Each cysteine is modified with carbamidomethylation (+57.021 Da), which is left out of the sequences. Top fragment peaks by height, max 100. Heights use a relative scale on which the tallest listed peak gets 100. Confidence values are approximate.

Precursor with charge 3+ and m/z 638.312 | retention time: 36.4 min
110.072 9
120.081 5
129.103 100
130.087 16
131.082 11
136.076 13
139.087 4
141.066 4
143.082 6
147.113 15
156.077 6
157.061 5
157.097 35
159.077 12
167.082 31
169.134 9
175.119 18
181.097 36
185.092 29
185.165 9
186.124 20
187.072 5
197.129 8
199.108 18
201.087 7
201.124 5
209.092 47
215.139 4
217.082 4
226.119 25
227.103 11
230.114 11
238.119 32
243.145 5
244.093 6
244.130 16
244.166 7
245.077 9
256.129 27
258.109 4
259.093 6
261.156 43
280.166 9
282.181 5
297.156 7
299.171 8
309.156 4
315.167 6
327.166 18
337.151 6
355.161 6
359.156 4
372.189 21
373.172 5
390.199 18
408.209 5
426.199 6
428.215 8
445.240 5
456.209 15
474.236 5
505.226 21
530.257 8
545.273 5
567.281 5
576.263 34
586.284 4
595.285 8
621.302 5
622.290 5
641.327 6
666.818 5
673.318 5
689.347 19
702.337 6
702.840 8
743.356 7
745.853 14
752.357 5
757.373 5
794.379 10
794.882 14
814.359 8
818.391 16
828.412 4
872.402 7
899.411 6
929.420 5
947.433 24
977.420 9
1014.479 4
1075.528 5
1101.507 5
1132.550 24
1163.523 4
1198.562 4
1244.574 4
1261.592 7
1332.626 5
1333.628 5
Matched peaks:
* 129.103 = y1-H2O
* 130.087 = y1-NH3
* 131.082 = y2++
* 147.113 = y1
* 199.108 = a2
* 209.092 = b2-H2O
* 227.103 = b2
* 230.114 = int SAA
* 238.119 = int PSA-H2O
* 243.145 = y2-H2O
* 244.130 = y2-NH3
* 256.129 = int PSA
* 258.109 = int AEG
* 261.156 = y2
* 297.156 = int EGK-H2O
* 315.167 = int EGK
* 327.166 = int PSAA
* 359.156 = int SAAE
* 372.189 = y3-H2O
* 373.172 = y3-NH3
* 390.199 = y3
* 456.209 = int PSAAE
* 505.226 = y4
* 576.263 = y5
* 622.290 = y11-H2O++
* 666.818 = y12++
* 689.347 = y6
* 702.337 = y13++
* 702.840 = y13++ isotope
* 745.853 = y14++
* 794.379 = y15++
* 794.882 = y15++ isotope
* 818.391 = y7
* 929.420 = y8-H2O
* 947.433 = y8
* 1075.528 = y9
* 1132.550 = y10
* 1244.574 = y11-NH3
* 1261.592 = y11
* 1332.626 = y12
* 1333.628 = y12 isotope
Leading candidate: EPVPSAAEGKEELADENK, probability 99%
Modified residues: none
Intensity explained: 57%
Backbone bonds with an ion: 16 of 17
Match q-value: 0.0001
Precursor neutral mass: 1911.914 Da
Another precursor seems to contribute: ISVYYNESSSK, charge 2, m/z 638.81; its peaks: b2 201.124, y4 408.209, y7 814.359, y8 977.420, y10 1163.523

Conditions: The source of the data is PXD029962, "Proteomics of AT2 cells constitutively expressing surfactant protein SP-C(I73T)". This one is from Mus musculus. Experimental condition: strain: C57BL/6J; material: isolated lung alveolar type 2 cells; genotype: Sftpc I73T knock-in (I73T/CreERT). The protease used was trypsin. The fragmentation method was HCD, and the measurements were made on Q Exactive HF.